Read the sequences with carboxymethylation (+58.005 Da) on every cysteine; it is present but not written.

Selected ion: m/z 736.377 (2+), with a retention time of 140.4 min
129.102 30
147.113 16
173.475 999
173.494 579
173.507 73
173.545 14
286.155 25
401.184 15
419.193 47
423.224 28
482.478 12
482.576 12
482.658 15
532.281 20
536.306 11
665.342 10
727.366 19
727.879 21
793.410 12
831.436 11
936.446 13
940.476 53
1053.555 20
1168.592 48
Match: [+27.9949]-FKDIFQEIFEK [probable]
Molecular formula: C71H102N14O20; Bonds covered: 7 of 10; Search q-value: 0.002; Observed mass: 1470.739 Da; Residues the ladder does not order: F1-K2, Q6-E7, F9-E10
Peak labels: 129.102 (y1-H2O) | 147.113 (y1) | 286.155 (b2-H2O) | 401.184 (b3-H2O) | 419.193 (b3) | 423.224 (y3) | 532.281 (b4) | 536.306 (y4) | 727.366 (precursor-H2O 2+) | 793.410 (y6) | 936.446 (b7) | 940.476 (y7) | 1053.555 (y8) | 1168.592 (y9)

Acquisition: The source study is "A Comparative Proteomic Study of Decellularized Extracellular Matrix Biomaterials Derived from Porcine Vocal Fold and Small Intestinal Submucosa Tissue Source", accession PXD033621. Taxon: Sus scrofa. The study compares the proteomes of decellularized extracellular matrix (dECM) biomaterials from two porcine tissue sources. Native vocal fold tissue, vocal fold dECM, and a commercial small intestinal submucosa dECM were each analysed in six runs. Experimental condition: material: vocal fold; treatment: native (not decellularized). The proteins underwent trypsin digestion. Source instrument: Orbitrap Fusion.